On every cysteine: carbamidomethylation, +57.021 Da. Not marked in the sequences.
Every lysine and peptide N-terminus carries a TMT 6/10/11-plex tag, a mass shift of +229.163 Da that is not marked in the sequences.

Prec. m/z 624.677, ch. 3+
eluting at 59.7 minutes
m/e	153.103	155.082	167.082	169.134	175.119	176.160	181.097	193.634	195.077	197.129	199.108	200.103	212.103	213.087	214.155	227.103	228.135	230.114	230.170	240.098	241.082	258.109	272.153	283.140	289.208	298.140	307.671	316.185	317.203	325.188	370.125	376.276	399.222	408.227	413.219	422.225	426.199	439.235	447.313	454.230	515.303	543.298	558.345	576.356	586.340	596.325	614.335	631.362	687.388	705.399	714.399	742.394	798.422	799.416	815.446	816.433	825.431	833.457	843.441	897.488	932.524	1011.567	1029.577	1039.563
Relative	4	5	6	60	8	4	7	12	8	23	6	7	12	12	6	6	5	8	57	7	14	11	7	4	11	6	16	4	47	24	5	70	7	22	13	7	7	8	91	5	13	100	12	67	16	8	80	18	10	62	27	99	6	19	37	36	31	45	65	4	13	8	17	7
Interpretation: SPEAQTPVQEEAK [almost certain, 99%]
Modified residues: only the fixed ones; Chemical formula: C75[13C]8H136N18[15N]2O28; Bond coverage: 11 of 12; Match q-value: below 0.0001; From protein: Neurofilament heavy polypeptide (Nefh, P19246); Position in protein: 834-846
Fragment matches: 169.13: internal PV-CO | 181.10: internal TP-H2O | 197.13: internal PV | 199.11: internal TP | 200.10: internal AQ | 212.10: internal QT-H2O | 227.10: internal PE | 228.14: internal VQ | 230.11: internal QT | 230.17: whole tag | 240.10: internal QE-H2O | 258.11: internal QE | 289.21: a1 | 298.14: internal PEA | 317.20: b1 | 325.19: internal PVQ | 376.28: y1 | 408.23: y5-H2O++ | 426.20: internal PEAQ | 447.31: y2 | 454.23: internal PVQE | 543.30: b3 | 558.35: y3-H2O | 576.36: y3 | 586.34: a4 | 596.33: b4-H2O | 614.34: b4 | 687.39: y4-H2O | 705.40: y4 | 714.40: a5 | 742.39: b5 | 815.45: y5-H2O | 816.43: y5-NH3 | 825.43: b6-H2O | 833.46: y5 | 843.44: b6 | 932.52: y6 | 1011.57: y7-H2O | 1029.58: y7 | 1039.56: b8

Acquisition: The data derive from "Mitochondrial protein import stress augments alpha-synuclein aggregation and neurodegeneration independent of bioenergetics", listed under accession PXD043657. The sample material stems from Mus musculus. Sample conditions: material: spinal cord, Triton X-100 insoluble fraction; extract: 0.5% Triton X-100 insoluble fraction. Peptides were generated by digestion with trypsin. Data were collected on Orbitrap Fusion Lumos.